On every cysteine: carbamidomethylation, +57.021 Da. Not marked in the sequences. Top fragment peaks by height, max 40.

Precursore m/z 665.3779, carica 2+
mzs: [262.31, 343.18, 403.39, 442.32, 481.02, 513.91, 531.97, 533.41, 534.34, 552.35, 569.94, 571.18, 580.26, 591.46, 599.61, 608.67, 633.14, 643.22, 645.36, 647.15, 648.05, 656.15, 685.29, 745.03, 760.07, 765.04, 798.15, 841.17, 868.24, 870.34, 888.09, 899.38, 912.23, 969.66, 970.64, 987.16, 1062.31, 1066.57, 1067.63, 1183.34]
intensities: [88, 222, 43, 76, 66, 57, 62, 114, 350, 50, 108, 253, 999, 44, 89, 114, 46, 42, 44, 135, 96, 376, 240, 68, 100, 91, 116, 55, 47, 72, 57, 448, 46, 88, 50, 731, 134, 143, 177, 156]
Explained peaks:
mz,ion
569.94,y5
685.29,y6
798.15,y7
899.38,y8
1062.31,y9
580.26,y10 2+
608.67,y11 2+
531.97,b5
760.07,b7
888.09,b8
987.16,b9
1183.34,b11
571.18,y10-H2O 2+
599.61,y11-H2O 2+
513.91,b5-H2O
870.34,b8-H2O
343.18,y6 2+ or y3
656.15,precursor-H2O 2+
Best hit: LGPYTLDQVPVK
Est. probability: 99%
Alternatives: none
PTMs: none | Elemental formula: C62H100N14O18 | Calculated mass: 1328.7340 Da | Precursor error: +5.4 ppm | Share of listed intensity explained: 69% | Cleavages seen: 10 of 11 | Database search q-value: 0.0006 | Protein: Ribosome biogenesis GTPase A (C8U37_10814, A0A2T5IKU9) | Residues: 271-282 | Taxon: Trichococcus patagoniensis | Neutral mass: 1328.741 Da | Order not shown by the fragments: P10-V11

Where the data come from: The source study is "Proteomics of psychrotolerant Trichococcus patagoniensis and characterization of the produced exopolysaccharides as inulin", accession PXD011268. Source organism: Trichococcus patagoniensis. Sample conditions: strain: DSM 18806T; material: cells; treatment: growth at 0 °C; extract: French press lysate, in-gel tryptic digest; fraction: gel slice c. The protease here was trypsin. MS/MS on LTQ Orbitrap, fragmentation by CID. Fragment m/z values are accurate only to about 0.5.